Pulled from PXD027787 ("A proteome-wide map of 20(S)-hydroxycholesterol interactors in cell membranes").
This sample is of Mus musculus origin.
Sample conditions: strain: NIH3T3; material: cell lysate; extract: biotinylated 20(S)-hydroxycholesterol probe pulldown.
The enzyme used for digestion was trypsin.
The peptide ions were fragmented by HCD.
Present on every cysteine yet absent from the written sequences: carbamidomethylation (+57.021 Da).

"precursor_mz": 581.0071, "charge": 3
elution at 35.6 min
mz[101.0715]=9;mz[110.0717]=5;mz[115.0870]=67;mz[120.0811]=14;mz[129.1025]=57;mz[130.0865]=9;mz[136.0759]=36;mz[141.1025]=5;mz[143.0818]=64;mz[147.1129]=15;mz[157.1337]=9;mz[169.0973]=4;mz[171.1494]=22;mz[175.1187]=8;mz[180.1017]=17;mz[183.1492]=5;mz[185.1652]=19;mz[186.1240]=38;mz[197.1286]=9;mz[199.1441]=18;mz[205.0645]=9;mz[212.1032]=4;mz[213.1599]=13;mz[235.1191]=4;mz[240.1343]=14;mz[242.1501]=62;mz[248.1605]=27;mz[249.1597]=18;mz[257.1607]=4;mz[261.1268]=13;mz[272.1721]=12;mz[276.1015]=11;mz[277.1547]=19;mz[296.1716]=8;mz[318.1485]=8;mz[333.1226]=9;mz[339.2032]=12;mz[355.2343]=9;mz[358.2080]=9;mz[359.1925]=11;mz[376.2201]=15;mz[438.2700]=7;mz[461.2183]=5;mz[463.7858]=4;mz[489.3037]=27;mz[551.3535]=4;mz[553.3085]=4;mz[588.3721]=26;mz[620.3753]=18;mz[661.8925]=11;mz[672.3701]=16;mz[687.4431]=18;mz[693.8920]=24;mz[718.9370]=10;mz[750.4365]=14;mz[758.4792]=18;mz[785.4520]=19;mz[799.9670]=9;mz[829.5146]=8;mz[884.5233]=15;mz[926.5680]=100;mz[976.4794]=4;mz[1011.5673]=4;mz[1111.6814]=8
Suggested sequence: [Carbamyl]-VVIM[Oxidation]GAGKPAAVVLQTK
Certainty: high, 85%
Theoretical neutral mass: 1739.9968 Da | Mass error: +1.5 ppm | Bonds covered: 14 of 16 | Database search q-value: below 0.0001 | Source protein: Neutral alpha-glucosidase AB (Ganab, Q8BHN3) | Location: 892-908 | Precursor neutral mass: 1739.999 Da
Explained peaks:
ion	m/z
y9	926.5680
a1	115.0870
b1	143.0818
b2	242.1501
y1-H2O	129.1025
int(GK)	186.1240
y4	489.3037
y2	248.1605
y5	588.3721
y14 2+	693.8920
int(VV-CO)	171.1494
int(VI-CO)	185.1652
y7	758.4792
y6	687.4431
y13 2+	620.3753
int(VV)	199.1441
y3-NH3 2+	180.1017
y1	147.1129
y3	376.2201
int(PAA)	240.1343
y15 2+	750.4365
int(VI)	213.1599
int(IM[Oxidation])	261.1268
int(PAAV)	339.2032
int(M[Oxidation]GA)	276.1015
y14-CH4SO 2+	661.8925
y3-NH3	359.1925
y3-H2O	358.2080
int(M[Oxidation]GAG)	333.1226
y1-NH3	130.0865
y16 2+	799.9670
int(M[Oxidation]G)	205.0645
imm Q	101.0715
b3	355.2343
y8	829.5146
int(IM[Oxidation]G)	318.1485
y11	1111.6814
b4-CH4SO	438.2700
int(PA-CO)	141.1025
int(AGK)	257.1607
y9 2+	463.7858
int(PA)	169.0973
int(PAAVVL)	551.3535